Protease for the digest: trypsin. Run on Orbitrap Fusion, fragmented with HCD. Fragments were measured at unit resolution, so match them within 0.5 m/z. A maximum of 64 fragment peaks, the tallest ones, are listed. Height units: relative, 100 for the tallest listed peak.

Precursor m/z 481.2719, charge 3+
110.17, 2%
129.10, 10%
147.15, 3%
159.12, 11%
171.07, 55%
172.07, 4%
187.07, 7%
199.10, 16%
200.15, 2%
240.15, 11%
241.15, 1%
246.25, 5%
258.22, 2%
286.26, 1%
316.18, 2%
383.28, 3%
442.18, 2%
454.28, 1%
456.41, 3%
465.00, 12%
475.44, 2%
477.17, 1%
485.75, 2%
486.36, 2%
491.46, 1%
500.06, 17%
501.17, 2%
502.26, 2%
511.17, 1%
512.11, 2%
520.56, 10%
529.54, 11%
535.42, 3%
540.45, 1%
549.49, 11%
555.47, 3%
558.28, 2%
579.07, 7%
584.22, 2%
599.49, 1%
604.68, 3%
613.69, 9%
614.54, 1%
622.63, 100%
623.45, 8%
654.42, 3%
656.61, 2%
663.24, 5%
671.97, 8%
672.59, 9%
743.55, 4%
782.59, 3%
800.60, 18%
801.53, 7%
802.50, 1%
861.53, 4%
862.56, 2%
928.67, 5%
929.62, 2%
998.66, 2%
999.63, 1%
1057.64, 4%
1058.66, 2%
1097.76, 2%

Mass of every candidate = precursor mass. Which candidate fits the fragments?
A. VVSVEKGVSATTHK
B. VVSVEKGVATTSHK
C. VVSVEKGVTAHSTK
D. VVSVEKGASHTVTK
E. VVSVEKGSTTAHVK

The answer is E. b and y ions with a match: 13 for A, 13 for B, 13 for C, 13 for D and 17 for E.

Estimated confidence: very high
Explained peaks:
ion	m/z
y1-H2O	129.10
y1	147.15
a2	171.07
b2	199.10
y2	246.25
a3	258.22
y3	383.28
y9++	465.00
y10-H2O++	520.56
y10++	529.54
y5	555.47
y11++	579.07
y12-H2O++	613.69
y12++	622.63
y6	656.61
y13++	671.97
y7	743.55
y8-H2O	782.59
y8	800.60
y8 13C	801.53
y9	928.67
y9 13C	929.62
y10	1057.64
y10 13C	1058.66